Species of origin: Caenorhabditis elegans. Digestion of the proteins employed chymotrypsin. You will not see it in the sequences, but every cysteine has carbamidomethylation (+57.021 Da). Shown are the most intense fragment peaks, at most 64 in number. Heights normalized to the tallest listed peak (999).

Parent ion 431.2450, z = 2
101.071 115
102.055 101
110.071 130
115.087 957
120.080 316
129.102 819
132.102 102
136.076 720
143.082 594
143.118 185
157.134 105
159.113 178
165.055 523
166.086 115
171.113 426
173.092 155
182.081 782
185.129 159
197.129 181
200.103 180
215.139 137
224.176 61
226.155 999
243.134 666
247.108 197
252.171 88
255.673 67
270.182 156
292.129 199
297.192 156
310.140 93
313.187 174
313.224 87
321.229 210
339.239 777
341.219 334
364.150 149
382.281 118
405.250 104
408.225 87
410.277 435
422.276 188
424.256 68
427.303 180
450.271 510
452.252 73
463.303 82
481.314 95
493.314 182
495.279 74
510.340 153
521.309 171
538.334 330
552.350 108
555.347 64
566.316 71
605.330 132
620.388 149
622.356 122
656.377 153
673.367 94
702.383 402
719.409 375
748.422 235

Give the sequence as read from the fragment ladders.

Converting the precursor at m/z 431.2450 (2+) to neutral mass gives 860.475 Da.

In the y series, reading runs from the C-terminus and begins at water plus a proton (19.018):
y1 182.081: +163.063 = Y
y2 310.140: +128.059 = Q
y 622.356: +312.216 = possibly R + R
y 719.409: +97.053 = P
What is left from the last y ion to MH+: 142.07 = possibly A + A

b ions read from the N-terminal end; the starting point is a proton (1.007):
b2 143.082: +142.075 = possibly A + A
b 481.314: +338.232 = a stretch that the mass alone does not identify
b 552.350: +71.036 = A
Final b -> MH+ less water: 291.12 = maybe Q + Y; order not shown

Between the cleavages of b 481.314 and y 622.356, by the precursor mass: 241.18 = maybe K + L/I; order not shown

Combined: (142.075 Da)P(241.18 Da)AQY. These steps give only the mass of each gap.

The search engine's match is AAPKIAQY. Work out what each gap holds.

Gap 142.075 -> AA (142.074)
Gap 241.18 -> KI (241.179)
The peptide's calculated mass is 860.476 Da.

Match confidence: 99%
Matched peaks: 101.071: Q immonium | 115.087: a2 | 136.076: Y immonium | 143.082: b2 | 182.081: y1 | 292.129: y2-H2O | 297.192: internal APK | 310.140: y2 | 313.187: internal IAQ | 313.224: internal KIA | 339.239: internal PKI | 364.150: y3-NH3 | 410.277: internal APKI | 463.303: b5-H2O | 481.314: b5 | 538.334: internal PKIAQ | 552.350: b6 | 605.330: y5-NH3 | 622.356: y5 | 702.383: y6-NH3 | 719.409: y6